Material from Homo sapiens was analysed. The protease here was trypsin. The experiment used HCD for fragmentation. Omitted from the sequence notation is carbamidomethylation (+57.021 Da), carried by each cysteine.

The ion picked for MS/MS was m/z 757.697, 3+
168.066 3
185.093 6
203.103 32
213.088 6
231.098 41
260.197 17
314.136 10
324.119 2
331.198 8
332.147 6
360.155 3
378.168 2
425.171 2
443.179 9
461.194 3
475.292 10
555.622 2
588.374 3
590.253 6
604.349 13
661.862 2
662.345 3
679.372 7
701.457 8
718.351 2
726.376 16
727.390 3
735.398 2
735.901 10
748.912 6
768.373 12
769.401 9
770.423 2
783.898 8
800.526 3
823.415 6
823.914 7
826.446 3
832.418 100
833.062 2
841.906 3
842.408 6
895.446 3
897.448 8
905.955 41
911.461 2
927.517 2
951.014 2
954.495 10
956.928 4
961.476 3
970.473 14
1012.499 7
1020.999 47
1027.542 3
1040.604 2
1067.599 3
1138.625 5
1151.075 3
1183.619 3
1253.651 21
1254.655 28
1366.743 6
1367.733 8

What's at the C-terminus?
Lysine (K)

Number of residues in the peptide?
18 amino acid residues.

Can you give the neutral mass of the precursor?
It is 2270.069 Da, since (m/z − 1.00728) × 3 gives that value.

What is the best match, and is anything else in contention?
TETEFPDEDEETRLYRLK
Confidence in the match: 0.99

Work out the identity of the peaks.
a2 (203.10); b2-18 (213.09); b2 (231.10); y2 (260.20); b3-18 (314.14); b3 (332.15); int(FPD) (360.16); int(TEF) (378.17); b4-18 (443.18); b4 (461.19); y7^2+ (475.29); b5-18 (590.25); y9^2+ (604.35); y10^2+ (661.86); y11^2+ (726.38); y12^2+ (783.90); y13-18^2+ (823.42); y13-17^2+ (823.91); y13^2+ (832.42); y14-17^2+ (897.45); y14^2+ (905.96); y15-18^2+ (961.48); y15^2+ (970.47); y16-17^2+ (1012.50); y16^2+ (1021.00)